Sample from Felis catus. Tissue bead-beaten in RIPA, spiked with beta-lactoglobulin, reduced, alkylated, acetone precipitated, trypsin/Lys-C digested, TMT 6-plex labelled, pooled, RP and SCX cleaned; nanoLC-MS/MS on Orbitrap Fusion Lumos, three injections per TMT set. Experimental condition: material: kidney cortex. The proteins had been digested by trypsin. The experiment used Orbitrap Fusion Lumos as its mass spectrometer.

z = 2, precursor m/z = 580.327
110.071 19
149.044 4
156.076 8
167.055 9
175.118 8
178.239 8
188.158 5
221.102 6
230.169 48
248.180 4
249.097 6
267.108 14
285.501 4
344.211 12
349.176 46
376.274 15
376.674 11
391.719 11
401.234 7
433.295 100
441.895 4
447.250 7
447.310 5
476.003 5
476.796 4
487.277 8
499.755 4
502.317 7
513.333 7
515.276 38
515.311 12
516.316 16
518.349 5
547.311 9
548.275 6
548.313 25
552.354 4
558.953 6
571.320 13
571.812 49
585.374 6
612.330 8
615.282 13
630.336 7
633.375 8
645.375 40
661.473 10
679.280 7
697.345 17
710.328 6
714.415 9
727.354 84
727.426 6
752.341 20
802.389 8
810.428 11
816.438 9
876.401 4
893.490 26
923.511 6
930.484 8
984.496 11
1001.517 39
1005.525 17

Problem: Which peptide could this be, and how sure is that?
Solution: [TMT6plex]-NGNPN[Deamidated]GK[TMT6plex] 99%

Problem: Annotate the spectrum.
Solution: {"cleaved tag": 230.169, "b1": 344.211, "y1": 376.274, "b2": 401.234, "y2": 433.295, "a3": 487.277, "b3": 515.276, "parent-H2O^2": 571.320, "parent-NH3^2": 571.812, "b4": 612.330, "y4": 645.375, "b5-NH3": 710.328, "b5": 727.354, "y6": 816.438}

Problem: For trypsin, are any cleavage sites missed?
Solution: The peptide contains none.